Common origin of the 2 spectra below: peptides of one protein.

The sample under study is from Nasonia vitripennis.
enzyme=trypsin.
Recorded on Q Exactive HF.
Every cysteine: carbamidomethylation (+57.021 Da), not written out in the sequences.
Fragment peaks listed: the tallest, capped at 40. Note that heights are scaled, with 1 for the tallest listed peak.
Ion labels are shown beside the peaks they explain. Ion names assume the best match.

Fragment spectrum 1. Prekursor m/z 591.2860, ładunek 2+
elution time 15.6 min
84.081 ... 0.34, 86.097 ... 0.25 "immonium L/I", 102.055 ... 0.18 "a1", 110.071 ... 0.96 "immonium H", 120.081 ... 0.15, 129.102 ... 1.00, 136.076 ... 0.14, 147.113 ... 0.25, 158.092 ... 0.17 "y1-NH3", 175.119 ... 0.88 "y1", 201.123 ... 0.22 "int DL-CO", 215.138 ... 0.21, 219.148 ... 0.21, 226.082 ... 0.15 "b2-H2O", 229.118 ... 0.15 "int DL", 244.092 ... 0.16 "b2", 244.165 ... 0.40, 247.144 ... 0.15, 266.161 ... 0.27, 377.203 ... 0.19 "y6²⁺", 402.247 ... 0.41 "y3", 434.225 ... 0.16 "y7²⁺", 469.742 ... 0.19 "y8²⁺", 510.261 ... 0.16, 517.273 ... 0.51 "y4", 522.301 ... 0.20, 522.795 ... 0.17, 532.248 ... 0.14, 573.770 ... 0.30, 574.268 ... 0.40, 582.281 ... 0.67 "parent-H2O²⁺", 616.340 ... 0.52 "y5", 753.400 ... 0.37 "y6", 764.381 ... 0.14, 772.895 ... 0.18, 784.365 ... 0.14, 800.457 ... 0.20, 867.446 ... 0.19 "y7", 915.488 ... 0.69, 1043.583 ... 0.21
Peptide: ENANHVDLNR - near certain, 99%

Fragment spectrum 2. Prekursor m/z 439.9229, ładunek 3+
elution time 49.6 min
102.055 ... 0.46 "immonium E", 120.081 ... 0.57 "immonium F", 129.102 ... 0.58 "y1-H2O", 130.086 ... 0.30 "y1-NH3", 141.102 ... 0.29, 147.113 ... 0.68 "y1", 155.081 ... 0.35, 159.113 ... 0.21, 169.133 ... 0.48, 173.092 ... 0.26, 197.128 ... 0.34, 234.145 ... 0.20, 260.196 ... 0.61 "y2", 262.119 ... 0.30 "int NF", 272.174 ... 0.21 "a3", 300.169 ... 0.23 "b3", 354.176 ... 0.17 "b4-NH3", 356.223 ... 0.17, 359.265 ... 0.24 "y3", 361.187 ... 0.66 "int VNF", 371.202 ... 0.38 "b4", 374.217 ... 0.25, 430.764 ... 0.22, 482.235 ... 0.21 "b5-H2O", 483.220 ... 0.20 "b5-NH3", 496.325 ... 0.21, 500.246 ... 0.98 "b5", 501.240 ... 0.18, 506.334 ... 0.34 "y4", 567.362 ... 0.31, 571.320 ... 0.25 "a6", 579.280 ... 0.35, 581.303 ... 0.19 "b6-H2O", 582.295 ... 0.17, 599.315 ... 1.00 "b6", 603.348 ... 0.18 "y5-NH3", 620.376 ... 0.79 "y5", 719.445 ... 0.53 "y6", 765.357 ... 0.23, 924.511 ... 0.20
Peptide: KGNAEVVNFVLK - near certain, 99%

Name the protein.
Peptidase M14 domain-containing protein (A0A7M7QXF9).